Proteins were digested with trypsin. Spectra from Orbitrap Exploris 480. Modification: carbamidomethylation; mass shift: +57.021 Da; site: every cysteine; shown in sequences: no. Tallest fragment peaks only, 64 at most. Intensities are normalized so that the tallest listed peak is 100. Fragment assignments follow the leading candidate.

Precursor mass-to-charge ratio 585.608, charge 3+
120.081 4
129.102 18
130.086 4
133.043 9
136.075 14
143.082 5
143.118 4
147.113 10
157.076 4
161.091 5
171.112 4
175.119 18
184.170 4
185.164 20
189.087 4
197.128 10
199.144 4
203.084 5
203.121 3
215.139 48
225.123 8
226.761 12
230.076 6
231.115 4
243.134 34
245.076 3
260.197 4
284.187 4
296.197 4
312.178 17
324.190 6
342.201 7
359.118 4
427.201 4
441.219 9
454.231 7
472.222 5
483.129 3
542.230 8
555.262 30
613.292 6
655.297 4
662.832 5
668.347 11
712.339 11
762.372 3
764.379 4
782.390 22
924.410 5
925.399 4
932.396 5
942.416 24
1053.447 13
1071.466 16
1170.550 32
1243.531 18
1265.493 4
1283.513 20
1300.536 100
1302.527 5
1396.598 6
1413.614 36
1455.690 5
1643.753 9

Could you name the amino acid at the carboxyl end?
That is arginine (R).

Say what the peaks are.
y1	175.12
y2	312.18
y3	441.22
y4	555.26
y5	668.35
y6	782.39
y7	942.42
y8	1071.47
y11	1300.54
y12	1413.61
b2	243.13
b3	342.20
y6-H2O	764.38
y7-H2O	924.41
y7-NH3	925.40
y8-H2O	1053.45
y11-NH3	1283.51
y12-NH3	1396.60
b2-H2O	225.12
b3-H2O	324.19
a2	215.14
int(IG-CO)	143.12
int(IG)	171.11
int(GGD)	230.08
int(DE)	245.08
int(GGDE)	359.12
imm C(cam)	133.04

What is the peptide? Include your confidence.
ELVIGGDECNINEHR, probability 99%

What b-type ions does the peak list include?
b2 and b3.